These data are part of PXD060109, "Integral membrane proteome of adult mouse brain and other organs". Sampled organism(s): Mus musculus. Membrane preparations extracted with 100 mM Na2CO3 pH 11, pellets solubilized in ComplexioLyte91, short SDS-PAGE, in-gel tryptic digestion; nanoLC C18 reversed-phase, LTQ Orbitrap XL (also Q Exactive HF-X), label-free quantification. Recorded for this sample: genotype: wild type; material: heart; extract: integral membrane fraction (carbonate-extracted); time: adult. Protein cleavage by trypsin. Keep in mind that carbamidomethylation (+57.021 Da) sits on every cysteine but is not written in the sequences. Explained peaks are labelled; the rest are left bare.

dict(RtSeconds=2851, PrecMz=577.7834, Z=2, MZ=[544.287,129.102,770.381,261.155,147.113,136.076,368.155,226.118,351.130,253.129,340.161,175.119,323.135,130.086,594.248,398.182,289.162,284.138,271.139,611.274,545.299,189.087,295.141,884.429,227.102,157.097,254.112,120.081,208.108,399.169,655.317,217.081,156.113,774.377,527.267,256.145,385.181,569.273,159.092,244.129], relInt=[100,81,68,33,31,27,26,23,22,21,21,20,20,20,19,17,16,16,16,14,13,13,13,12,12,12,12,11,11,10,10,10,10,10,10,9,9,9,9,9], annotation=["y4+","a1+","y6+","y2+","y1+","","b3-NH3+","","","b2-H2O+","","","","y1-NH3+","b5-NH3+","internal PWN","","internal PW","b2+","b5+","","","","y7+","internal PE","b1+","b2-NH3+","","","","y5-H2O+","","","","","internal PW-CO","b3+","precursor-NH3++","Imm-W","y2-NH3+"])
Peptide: [+27.9949]-KNNPEPWNK (90%)
Mods: formylation on the N-terminus
Formula: C51H75N15O16
Intensity explained: 69%
Cleavages seen: 6 of 8
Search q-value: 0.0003
Residues whose order the peaks leave open: P4-E5, P6-W7